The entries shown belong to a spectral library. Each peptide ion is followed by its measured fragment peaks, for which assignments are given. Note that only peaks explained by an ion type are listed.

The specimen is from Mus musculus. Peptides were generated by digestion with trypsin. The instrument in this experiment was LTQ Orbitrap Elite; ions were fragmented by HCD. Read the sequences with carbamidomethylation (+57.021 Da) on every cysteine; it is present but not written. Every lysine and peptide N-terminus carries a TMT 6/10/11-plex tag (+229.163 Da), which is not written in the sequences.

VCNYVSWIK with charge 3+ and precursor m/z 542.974
moz 136.08 rel 797 annotation imm Y
moz 159.09 rel 547 annotation imm W
moz 230.17 rel 317 annotation intact tag
moz 246.12 rel 172 annotation internal SW-CO
moz 274.12 rel 115 annotation internal SW
moz 329.24 rel 231 annotation b1
moz 329.71 rel 59 annotation y3-NH3++
moz 376.28 rel 853 annotation y1
moz 489.27 rel 290 annotation b2
moz 489.36 rel 602 annotation y2
moz 575.32 rel 196 annotation a3
moz 603.31 rel 999 annotation b3
moz 738.38 rel 361 annotation a4
moz 762.47 rel 343 annotation y4
moz 766.38 rel 394 annotation b4
moz 865.45 rel 92 annotation b5
moz 934.47 rel 166 annotation b6-H2O
Conf.: 0.99

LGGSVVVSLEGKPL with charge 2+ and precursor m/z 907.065
moz 230.17 rel 999 annotation intact tag
moz 315.26 rel 140 annotation a1
moz 343.26 rel 85 annotation b1
moz 400.27 rel 90 annotation b2
moz 457.30 rel 61 annotation b3
moz 544.33 rel 164 annotation b4
moz 615.40 rel 110 annotation a5
moz 643.41 rel 214 annotation b5
moz 742.47 rel 181 annotation b6
moz 841.53 rel 90 annotation b7
moz 928.56 rel 69 annotation b8
Conf.: 0.99

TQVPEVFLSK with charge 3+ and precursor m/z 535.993
moz 120.08 rel 999 annotation imm F
moz 199.11 rel 77 annotation internal PE-CO
moz 227.10 rel 252 annotation internal PE
moz 230.17 rel 253 annotation intact tag
moz 326.17 rel 45 annotation internal VPE
moz 331.22 rel 59 annotation b1
moz 376.27 rel 357 annotation y1
moz 431.28 rel 49 annotation a2
moz 459.28 rel 482 annotation b2
moz 463.31 rel 893 annotation y2
moz 530.35 rel 242 annotation a3
moz 558.34 rel 667 annotation b3
moz 576.39 rel 390 annotation y3
moz 723.46 rel 204 annotation y4
moz 784.44 rel 666 annotation b5
moz 855.51 rel 90 annotation a6
moz 883.51 rel 213 annotation b6
Conf.: 0.99